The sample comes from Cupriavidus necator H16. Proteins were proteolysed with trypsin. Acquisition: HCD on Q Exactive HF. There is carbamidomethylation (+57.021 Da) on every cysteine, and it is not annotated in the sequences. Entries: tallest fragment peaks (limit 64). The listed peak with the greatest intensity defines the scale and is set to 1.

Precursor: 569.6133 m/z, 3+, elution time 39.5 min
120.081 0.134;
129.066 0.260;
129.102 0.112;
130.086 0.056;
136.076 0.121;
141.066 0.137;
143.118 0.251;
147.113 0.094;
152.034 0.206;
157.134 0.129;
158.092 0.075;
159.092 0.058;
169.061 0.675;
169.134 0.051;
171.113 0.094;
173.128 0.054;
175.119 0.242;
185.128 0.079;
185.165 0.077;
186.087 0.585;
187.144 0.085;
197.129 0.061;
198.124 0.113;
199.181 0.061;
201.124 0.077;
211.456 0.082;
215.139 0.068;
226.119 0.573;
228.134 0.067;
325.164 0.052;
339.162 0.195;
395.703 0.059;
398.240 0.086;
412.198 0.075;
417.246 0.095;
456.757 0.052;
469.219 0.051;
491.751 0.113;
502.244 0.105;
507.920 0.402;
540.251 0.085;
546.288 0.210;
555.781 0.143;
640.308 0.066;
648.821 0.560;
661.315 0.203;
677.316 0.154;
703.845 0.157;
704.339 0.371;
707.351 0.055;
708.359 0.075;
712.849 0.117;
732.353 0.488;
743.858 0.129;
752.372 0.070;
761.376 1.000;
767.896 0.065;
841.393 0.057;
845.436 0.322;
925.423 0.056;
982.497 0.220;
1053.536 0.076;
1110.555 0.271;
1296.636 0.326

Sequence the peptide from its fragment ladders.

Given a precursor m/z of 569.6133 and a charge of 3+, the neutral mass equals 1705.818 Da.

Take water plus a proton (19.018) as the start and read the y series from the C-terminus:
y1 175.119: +156.101 = R
y3 417.246: +242.127 = a mass that would fit E + L/I, or K + N
y4 546.288: +129.042 = E
y5 661.315: +115.027 = D
y6 732.353: +71.038 = A
y7 845.436: +113.083 = L/I
y8 982.497: +137.061 = H
y9 1053.536: +71.039 = A
y10 1110.555: +57.019 = G
y11 1296.636: +186.081 = W
From the last y ion to the intact peptide (MH+): 410.19 = an unresolved gap

So far the sequence reads {410.19}WGAHLADE{242.127}R, with masses in place of the unread parts. L = Leu or Ile.

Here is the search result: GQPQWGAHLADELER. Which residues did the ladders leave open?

Gap 410.19 -> GQPQ (410.191)
Gap 242.127 -> LE (242.127)
The whole peptide comes to 1705.817 Da, against 1705.818 measured.

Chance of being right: 99%
Explained peaks: {"129.066": "int(GA)", "157.134": "int(LA-CO)", "158.092": "a2", "159.092": "Imm-W", "169.061": "b2-NH3", "175.119": "y1", "185.128": "int(LA)", "186.087": "b2", "198.124": "int(QP-CO)", "226.119": "int(QP)", "412.198": "int(PQW)", "417.246": "y3", "469.219": "int(PQWG)", "491.751": "y8++", "507.920": "y13+++", "546.288": "y4", "555.781": "y10++", "640.308": "y11-NH3++", "648.821": "y11++", "661.315": "y5", "677.316": "int(PQWGAH)", "703.845": "y12-H2O++", "704.339": "y12-NH3++", "712.849": "y12++", "732.353": "y6", "752.372": "y13-H2O++", "761.376": "y13++", "845.436": "y7", "982.497": "y8", "1053.536": "y9", "1110.555": "y10", "1296.636": "y11"}